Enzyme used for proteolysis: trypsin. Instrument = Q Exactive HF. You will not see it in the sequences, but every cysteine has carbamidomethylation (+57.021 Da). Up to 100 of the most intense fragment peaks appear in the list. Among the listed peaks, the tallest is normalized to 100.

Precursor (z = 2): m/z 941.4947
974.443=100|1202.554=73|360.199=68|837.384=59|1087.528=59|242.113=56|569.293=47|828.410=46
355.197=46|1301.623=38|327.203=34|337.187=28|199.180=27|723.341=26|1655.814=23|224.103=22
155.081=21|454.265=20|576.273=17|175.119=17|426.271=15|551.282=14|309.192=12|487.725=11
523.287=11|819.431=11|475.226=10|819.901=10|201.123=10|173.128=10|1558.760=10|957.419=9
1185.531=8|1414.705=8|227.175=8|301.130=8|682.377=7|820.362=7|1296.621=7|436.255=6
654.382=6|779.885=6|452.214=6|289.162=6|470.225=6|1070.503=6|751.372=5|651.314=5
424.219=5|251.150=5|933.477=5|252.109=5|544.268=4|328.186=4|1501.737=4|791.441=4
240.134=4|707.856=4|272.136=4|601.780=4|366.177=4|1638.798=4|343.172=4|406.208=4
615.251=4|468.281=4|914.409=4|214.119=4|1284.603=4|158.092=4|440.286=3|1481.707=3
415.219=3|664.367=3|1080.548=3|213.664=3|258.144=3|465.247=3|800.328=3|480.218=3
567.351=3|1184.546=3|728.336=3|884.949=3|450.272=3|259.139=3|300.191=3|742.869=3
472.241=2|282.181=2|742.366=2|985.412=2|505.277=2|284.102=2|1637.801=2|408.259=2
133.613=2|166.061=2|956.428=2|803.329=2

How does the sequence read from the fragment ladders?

The precursor appears at m/z 941.4947 with charge 2+; its neutral mass is 1880.975 Da.

Reading from the C-terminal end, the y series starts at water plus a proton (19.018):
y1 175.119: +156.101 = R
y2 289.162: +114.043 = N
y3 360.199: +71.037 = A
y4 475.226: +115.027 = D
y5 576.273: +101.047 = T
y6 723.341: +147.068 = F
y7 837.384: +114.043 = N
y8 974.443: +137.059 = H
y9 1087.528: +113.085 = L/I
y10 1202.554: +115.026 = D
y11 1301.623: +99.069 = V
y12 1414.705: +113.082 = L/I
y13 1501.737: +87.032 = S
y14 1558.760: +57.023 = G
y15 1655.814: +97.054 = P
Step from the last y ion to MH+: 226.17 = a gap consistent with L/I + L/I

Reading the b ions from the N-terminus, with a proton (1.007) as the start:
b2 227.175: +226.168 = a gap consistent with L/I + L/I
b ion 468.281: +241.106 = a gap, left open

Sequence with mass gaps: <226.168>PGSLVDLHNFTDANR. Any L could be I.

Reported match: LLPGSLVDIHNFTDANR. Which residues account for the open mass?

- LL: calculated 226.168, observed 226.168
The whole peptide comes to 1880.974 Da, against 1880.975 measured.

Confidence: 0.99
Annotation: 155.081 [int PG] | 158.092 [y1-NH3] | 173.128 [int SL-CO] | 175.119 [y1] | 199.180 [a2] | 201.123 [int SL] | 224.103 [int PGS-H2O] | 227.175 [b2] | 240.134 [int GSL-H2O] | 242.113 [int PGS] | 251.150 [int IH] | 252.109 [int HN] | 258.144 [int GSL] | 272.136 [y2-NH3] | 282.181 [int SLV-H2O] | 289.162 [y2] | 300.191 [int SLV] | 328.186 [int LVD] | 343.172 [y3-NH3] | 355.197 [int LPGS] | 360.199 [y3] | 366.177 [int DIH] | 415.219 [int SLVD] | 440.286 [a5] | 450.272 [b5-H2O] | 454.265 [int PGSLV] | 465.247 [int VDIH] | 468.281 [b5] | 475.226 [y4] | 480.218 [int DIHN] | 487.725 [y8++] | 544.268 [y9++] | 569.293 [int PGSLVD] | 576.273 [y5] | 601.780 [y10++] | 651.314 [y11++] | 707.856 [y12++] | 723.341 [y6] | 742.366 [y13-H2O++] | 742.869 [y13-H2O++ M+1] | 751.372 [y13++] | 779.885 [y14++] | 819.901 [y15-NH3++] | 820.362 [y7-NH3] | 828.410 [y15++] | 837.384 [y7] | 884.949 [y16++] | 956.428 [y8-H2O] | 957.419 [y8-NH3] | 974.443 [y8] | 1070.503 [y9-NH3] | 1087.528 [y9] | 1184.546 [y10-H2O] | 1185.531 [y10-NH3] | 1202.554 [y10] | 1284.603 [y11-NH3] | 1301.623 [y11] | 1414.705 [y12] | 1501.737 [y13] | 1558.760 [y14] | 1637.801 [y15-H2O] | 1638.798 [y15-NH3] | 1655.814 [y15]